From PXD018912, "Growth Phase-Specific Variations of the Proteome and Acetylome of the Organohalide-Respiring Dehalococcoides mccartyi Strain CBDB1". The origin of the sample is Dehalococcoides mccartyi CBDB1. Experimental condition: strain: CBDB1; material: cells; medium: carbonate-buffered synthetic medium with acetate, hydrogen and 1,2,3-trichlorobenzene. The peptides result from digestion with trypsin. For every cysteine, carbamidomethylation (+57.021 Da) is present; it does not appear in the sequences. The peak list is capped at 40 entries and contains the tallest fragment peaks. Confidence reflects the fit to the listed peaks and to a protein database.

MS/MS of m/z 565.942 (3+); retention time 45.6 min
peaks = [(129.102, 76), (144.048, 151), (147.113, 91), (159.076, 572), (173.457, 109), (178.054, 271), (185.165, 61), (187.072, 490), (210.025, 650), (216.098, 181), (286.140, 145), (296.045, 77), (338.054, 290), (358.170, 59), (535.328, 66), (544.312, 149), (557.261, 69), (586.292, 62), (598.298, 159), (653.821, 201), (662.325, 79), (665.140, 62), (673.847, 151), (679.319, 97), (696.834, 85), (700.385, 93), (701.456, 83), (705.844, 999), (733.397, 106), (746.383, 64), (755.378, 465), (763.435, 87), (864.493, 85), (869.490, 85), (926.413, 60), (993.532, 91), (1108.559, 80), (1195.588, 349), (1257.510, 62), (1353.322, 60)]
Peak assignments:
| m/z | ion |
|---|---|
| 129.102 | y1-18 |
| 147.113 | y1 |
| 159.076 | a2 |
| 187.072 | b2 |
| 216.098 | SQ internal |
| 286.140 | b3 |
| 535.328 | y4 |
| 598.298 | y10^2 |
| 653.821 | y11-17^2 |
| 662.325 | y11^2 |
| 673.847 | y12-64^2 |
| 696.834 | y12-18^2 |
| 705.844 | y12^2 |
| 755.378 | y13^2 |
| 763.435 | y6 |
| 864.493 | y7 |
| 993.532 | y8 |
| 1108.559 | y9 |
| 1195.588 | y10 |
Assignment: DAVSQSDETIDM[Oxidation]LKK
ID confidence: confident, 99%
Molecular formula: C69H118N18O29S; Backbone bonds with an ion: 10 of 14; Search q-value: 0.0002; Source protein: Conserved domain protein (cbdbA1024, A0A916KMN4); Residues: 155-169